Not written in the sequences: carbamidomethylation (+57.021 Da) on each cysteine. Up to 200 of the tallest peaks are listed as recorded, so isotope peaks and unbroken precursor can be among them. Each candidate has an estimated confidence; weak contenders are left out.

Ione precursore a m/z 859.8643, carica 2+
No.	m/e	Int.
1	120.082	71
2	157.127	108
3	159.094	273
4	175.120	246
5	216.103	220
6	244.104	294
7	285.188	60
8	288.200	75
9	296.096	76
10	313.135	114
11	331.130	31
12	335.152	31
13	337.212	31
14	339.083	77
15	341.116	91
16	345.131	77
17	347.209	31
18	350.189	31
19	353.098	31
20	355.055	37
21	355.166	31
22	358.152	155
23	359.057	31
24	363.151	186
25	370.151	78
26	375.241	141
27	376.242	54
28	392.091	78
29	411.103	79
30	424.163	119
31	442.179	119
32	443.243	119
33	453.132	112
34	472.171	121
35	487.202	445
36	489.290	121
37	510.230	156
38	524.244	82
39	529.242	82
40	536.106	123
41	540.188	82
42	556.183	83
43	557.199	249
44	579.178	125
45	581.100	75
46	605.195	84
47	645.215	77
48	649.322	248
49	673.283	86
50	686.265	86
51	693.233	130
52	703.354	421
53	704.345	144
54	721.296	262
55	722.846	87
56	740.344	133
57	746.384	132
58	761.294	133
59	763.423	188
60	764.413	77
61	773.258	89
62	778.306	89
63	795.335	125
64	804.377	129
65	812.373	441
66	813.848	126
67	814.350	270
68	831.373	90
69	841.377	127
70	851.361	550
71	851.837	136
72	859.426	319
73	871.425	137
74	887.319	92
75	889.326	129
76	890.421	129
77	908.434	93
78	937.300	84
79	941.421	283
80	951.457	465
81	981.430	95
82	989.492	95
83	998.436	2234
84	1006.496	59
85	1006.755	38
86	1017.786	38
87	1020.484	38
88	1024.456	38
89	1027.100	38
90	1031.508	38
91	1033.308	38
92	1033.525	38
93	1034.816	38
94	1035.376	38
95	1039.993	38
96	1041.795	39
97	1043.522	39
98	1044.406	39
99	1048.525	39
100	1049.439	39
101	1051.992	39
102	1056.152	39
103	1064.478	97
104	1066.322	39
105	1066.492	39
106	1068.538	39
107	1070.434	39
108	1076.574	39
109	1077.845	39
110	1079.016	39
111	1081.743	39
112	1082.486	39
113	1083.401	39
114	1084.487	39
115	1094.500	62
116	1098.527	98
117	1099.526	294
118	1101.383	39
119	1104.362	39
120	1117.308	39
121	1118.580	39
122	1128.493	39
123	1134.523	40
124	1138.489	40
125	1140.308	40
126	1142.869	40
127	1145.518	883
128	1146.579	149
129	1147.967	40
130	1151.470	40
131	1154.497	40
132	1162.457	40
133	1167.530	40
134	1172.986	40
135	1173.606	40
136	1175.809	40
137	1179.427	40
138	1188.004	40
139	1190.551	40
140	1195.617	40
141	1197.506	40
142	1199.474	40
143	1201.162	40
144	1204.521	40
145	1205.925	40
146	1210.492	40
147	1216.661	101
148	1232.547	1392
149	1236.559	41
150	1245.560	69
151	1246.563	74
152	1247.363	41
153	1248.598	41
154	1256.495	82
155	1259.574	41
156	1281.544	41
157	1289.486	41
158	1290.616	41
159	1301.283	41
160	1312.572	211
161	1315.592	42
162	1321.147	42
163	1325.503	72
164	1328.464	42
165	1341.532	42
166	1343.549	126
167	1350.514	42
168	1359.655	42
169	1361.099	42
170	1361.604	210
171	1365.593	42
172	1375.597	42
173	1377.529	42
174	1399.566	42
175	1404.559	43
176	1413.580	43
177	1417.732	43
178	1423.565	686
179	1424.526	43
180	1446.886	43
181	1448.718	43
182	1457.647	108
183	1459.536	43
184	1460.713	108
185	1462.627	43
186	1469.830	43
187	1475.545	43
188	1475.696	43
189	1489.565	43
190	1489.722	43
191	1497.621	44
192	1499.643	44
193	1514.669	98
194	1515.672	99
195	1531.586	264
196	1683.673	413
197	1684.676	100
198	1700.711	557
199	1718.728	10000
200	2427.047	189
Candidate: WGNESFGEYCNSLR (confidence 99%)
Elemental formula: C74H103N21O25S
Theoretical neutral mass: 1717.7155 Da
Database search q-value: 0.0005
Precursor neutral mass: 1717.714 Da
Stretches of unproven order: W1-G2
Fragment ions:
- 175.120: y1
- 288.200: y2
- 375.241: y3
- 489.290: y4
- 649.322: y5
- 812.373: y6
- 941.421: y7
- 998.436: y8
- 1145.518: y9
- 1232.547: y10
- 1361.604: y11
- 244.104: b2
- 358.152: b3
- 487.202: b4
- 721.296: b6
- 778.306: b7
- 1070.434: b9
- 795.335: y6-NH3
- 981.430: y8-NH3
- 1128.493: y9-NH3
- 1343.549: y11-H2O
- 1457.647: y12-H2O
- 1514.669: y13-H2O
- 557.199: b5-NH3
- 761.294: b7-NH3
- 851.361: prec-NH3++
- 1718.728: prec
- 120.082: Imm-F
- 159.094: Imm-W
- 376.242: y3 M+1
- 1515.672: y13-H2O M+1

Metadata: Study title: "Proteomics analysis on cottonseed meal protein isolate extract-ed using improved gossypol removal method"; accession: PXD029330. The biological material was derived from Gossypium hirsutum. The study developed an alkaline extraction with an acidified ethanol gossypol-removal step to make a cottonseed meal protein isolate fit for human food. Label-free shotgun proteomics compared the isolate before and after gossypol removal, with three biological replicates each. Digestibility fractions from an in vitro pepsin and trypsin/chymotrypsin assay were also profiled. Conditions of this sample: material: cottonseed meal protein isolate; treatment: gossypol removal (phosphoric acid in ethanol). Proteins were proteolysed with trypsin. Acquisition was done on TripleTOF 6600.